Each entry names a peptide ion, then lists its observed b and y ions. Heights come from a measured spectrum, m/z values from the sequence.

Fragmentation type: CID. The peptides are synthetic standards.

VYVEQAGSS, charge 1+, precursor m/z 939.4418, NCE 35
<peaks>
m/z 362.207 | h 5 | label b3
m/z 449.199 | h 18 | label y5
m/z 491.250 | h 9 | label b4
m/z 578.242 | h 10 | label y6
m/z 619.309 | h 52 | label b5
m/z 677.310 | h 17 | label y7
m/z 690.346 | h 92 | label b6
m/z 747.367 | h 53 | label b7
m/z 834.399 | h 100 | label b8
</peaks>

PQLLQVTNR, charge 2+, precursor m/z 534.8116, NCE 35
<peaks>
m/z 175.119 | h 2 | label y1
m/z 226.119 | h 45 | label b2
m/z 289.162 | h 6 | label y2
m/z 339.203 | h 37 | label b3
m/z 365.714 | h 1 | label y6++
m/z 390.210 | h 24 | label y3
m/z 452.287 | h 17 | label b4
m/z 486.285 | h 3 | label y8++
m/z 489.278 | h 27 | label y4
m/z 580.345 | h 9 | label b5
m/z 617.337 | h 46 | label y5
m/z 679.414 | h 12 | label b6
m/z 730.421 | h 57 | label y6
m/z 780.461 | h 3 | label b7
m/z 843.505 | h 100 | label y7
m/z 894.504 | h 1 | label b8
m/z 971.563 | h 6 | label y8
</peaks>

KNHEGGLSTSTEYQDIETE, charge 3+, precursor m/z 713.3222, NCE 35
<peaks>
m/z 249.108 | h 9 | label y2
m/z 368.690 | h 1 | label b7++
m/z 378.151 | h 3 | label y3
m/z 412.206 | h 2 | label b8++
m/z 462.730 | h 3 | label b9++
m/z 506.246 | h 5 | label b10++
m/z 509.247 | h 1 | label b4
m/z 556.770 | h 3 | label b11++
m/z 566.268 | h 7 | label b5
m/z 606.262 | h 3 | label y5
m/z 621.291 | h 12 | label b12++
m/z 702.823 | h 8 | label b13++
m/z 734.320 | h 2 | label y6
m/z 736.374 | h 1 | label b7
m/z 766.852 | h 14 | label b14++
m/z 824.366 | h 16 | label b15++
m/z 880.908 | h 53 | label b16++
m/z 897.384 | h 3 | label y7
m/z 924.453 | h 1 | label b9
m/z 945.429 | h 100 | label b17++
m/z 948.411 | h 1 | label y17++
m/z 995.953 | h 45 | label b18++
m/z 1005.432 | h 2 | label y18++
m/z 1026.426 | h 1 | label y8
</peaks>

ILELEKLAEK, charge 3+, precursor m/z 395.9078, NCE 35
<peaks>
m/z 147.113 | h 2 | label y1
m/z 227.175 | h 16 | label b2
m/z 294.689 | h 1 | label y5++
m/z 347.193 | h 3 | label y3
m/z 356.218 | h 2 | label b3
m/z 359.211 | h 2 | label y6++
m/z 415.753 | h 12 | label y7++
m/z 460.277 | h 4 | label y4
m/z 480.274 | h 96 | label y8++
m/z 536.816 | h 100 | label y9++
m/z 588.372 | h 2 | label y5
m/z 598.345 | h 1 | label b5
m/z 717.414 | h 1 | label y6
</peaks>

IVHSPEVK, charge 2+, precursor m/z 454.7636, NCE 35
<peaks>
m/z 147.113 | h 2 | label y1
m/z 213.160 | h 5 | label b2
m/z 246.181 | h 8 | label y2
m/z 332.177 | h 2 | label b6++
m/z 348.687 | h 100 | label y6++
m/z 350.219 | h 14 | label b3
m/z 381.711 | h 1 | label b7++
m/z 398.222 | h 11 | label y7++
m/z 437.251 | h 14 | label b4
m/z 472.277 | h 4 | label y4
m/z 559.309 | h 19 | label y5
m/z 663.346 | h 9 | label b6
m/z 696.367 | h 28 | label y6
m/z 762.414 | h 5 | label b7
</peaks>

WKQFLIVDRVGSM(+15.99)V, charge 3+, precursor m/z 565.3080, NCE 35
<peaks>
m/z 265.122 | h 6 | label y2
m/z 315.182 | h 1 | label b2
m/z 352.154 | h 16 | label y3
m/z 409.175 | h 28 | label y4
m/z 439.724 | h 19 | label y8++
m/z 458.276 | h 17 | label b7++
m/z 496.266 | h 7 | label y9++
m/z 508.244 | h 10 | label y5
m/z 515.790 | h 6 | label b8++
m/z 593.840 | h 28 | label b9++
m/z 643.374 | h 27 | label b10++
m/z 664.345 | h 4 | label y6
m/z 671.885 | h 31 | label b11++
m/z 703.393 | h 12 | label b5
m/z 715.401 | h 19 | label b12++
m/z 754.419 | h 1 | label y13++
m/z 779.372 | h 27 | label y7
m/z 788.919 | h 100 | label b13++
m/z 816.477 | h 12 | label b6
m/z 878.440 | h 20 | label y8
m/z 915.545 | h 1 | label b7
m/z 991.524 | h 3 | label y9
</peaks>

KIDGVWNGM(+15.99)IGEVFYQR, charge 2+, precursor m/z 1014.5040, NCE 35
<peaks>
m/z 357.213 | h 50 | label b3
m/z 466.241 | h 25 | label y3
m/z 513.303 | h 38 | label b5
m/z 613.309 | h 62 | label y4
m/z 699.382 | h 25 | label b6
m/z 712.378 | h 75 | label y5
m/z 813.425 | h 25 | label b7
m/z 841.420 | h 38 | label y6
m/z 870.447 | h 12 | label b8
m/z 893.914 | h 12 | label y15++
m/z 898.442 | h 100 | label y7
m/z 950.457 | h 100 | label y16++
m/z 1130.566 | h 25 | label b10
m/z 1215.583 | h 75 | label y10
m/z 1316.630 | h 25 | label b12
m/z 1329.626 | h 62 | label y11
m/z 1415.699 | h 38 | label b13
m/z 1515.705 | h 100 | label y12
m/z 1562.767 | h 25 | label b14
m/z 1671.795 | h 100 | label y14
m/z 1786.822 | h 12 | label y15
</peaks>

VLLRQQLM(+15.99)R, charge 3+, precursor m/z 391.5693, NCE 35
<peaks>
m/z 175.119 | h 1 | label y1
m/z 213.160 | h 17 | label b2
m/z 322.154 | h 1 | label y2
m/z 369.735 | h 5 | label b6++
m/z 424.232 | h 6 | label y6++
m/z 435.238 | h 2 | label y3
m/z 480.774 | h 100 | label y7++
m/z 537.316 | h 14 | label y8++
</peaks>

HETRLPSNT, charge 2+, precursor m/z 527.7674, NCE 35
<peaks>
m/z 234.108 | h 4 | label y2
m/z 267.109 | h 34 | label b2
m/z 319.174 | h 1 | label b5++
m/z 368.156 | h 8 | label b3
m/z 411.217 | h 7 | label b7++
m/z 418.193 | h 31 | label y4
m/z 459.238 | h 15 | label y8++
m/z 468.238 | h 53 | label b8++
m/z 637.342 | h 30 | label b5
m/z 687.378 | h 8 | label y6
m/z 734.394 | h 2 | label b6
m/z 788.426 | h 100 | label y7
m/z 821.426 | h 5 | label b7
m/z 917.469 | h 49 | label y8
m/z 935.469 | h 4 | label b8
</peaks>

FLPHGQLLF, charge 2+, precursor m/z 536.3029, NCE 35
<peaks>
m/z 166.086 | h 30 | label y1
m/z 261.160 | h 26 | label b2
m/z 279.170 | h 22 | label y2
m/z 392.254 | h 6 | label y3
m/z 397.221 | h 23 | label b7++
m/z 406.227 | h 14 | label y7++
m/z 453.763 | h 100 | label b8++
m/z 462.769 | h 3 | label y8++
m/z 495.271 | h 9 | label b4
m/z 520.313 | h 2 | label y4
m/z 552.293 | h 1 | label b5
m/z 577.334 | h 3 | label y5
m/z 680.352 | h 21 | label b6
m/z 714.393 | h 3 | label y6
m/z 793.436 | h 71 | label b7
m/z 811.446 | h 90 | label y7
m/z 906.520 | h 98 | label b8
</peaks>

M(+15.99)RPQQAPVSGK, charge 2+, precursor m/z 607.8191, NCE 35
<peaks>
m/z 204.134 | h 11 | label y2
m/z 291.166 | h 78 | label y3
m/z 304.144 | h 11 | label b2
m/z 364.679 | h 11 | label b6++
m/z 390.235 | h 6 | label y4
m/z 401.197 | h 11 | label b3
m/z 413.205 | h 11 | label b7++
m/z 462.740 | h 11 | label b8++
m/z 487.287 | h 78 | label y5
m/z 529.255 | h 28 | label b4
m/z 534.766 | h 22 | label b10++
m/z 558.325 | h 33 | label y6
m/z 657.314 | h 22 | label b5
m/z 686.383 | h 6 | label y7
m/z 728.351 | h 100 | label b6
m/z 911.495 | h 61 | label y9
m/z 924.472 | h 83 | label b8
m/z 1011.504 | h 28 | label b9
m/z 1068.526 | h 22 | label b10
</peaks>

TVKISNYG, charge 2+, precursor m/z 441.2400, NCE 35
<peaks>
m/z 201.123 | h 38 | label b2
m/z 221.655 | h 1 | label b4++
m/z 239.103 | h 17 | label y2
m/z 322.192 | h 1 | label b6++
m/z 329.218 | h 6 | label b3
m/z 353.146 | h 9 | label y3
m/z 403.724 | h 88 | label b7++
m/z 529.334 | h 13 | label b5
m/z 553.262 | h 12 | label y5
m/z 643.377 | h 37 | label b6
m/z 681.357 | h 100 | label y6
</peaks>

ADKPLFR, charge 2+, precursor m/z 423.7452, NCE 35
<peaks>
m/z 175.119 | h 3 | label y1
m/z 187.071 | h 1 | label b2
m/z 266.666 | h 1 | label y4++
m/z 315.166 | h 2 | label b3
m/z 322.187 | h 11 | label y2
m/z 330.713 | h 50 | label y5++
m/z 388.227 | h 8 | label y6++
m/z 412.219 | h 7 | label b4
m/z 435.271 | h 3 | label y3
m/z 532.324 | h 100 | label y4
m/z 660.419 | h 4 | label y5
m/z 672.372 | h 2 | label b6
</peaks>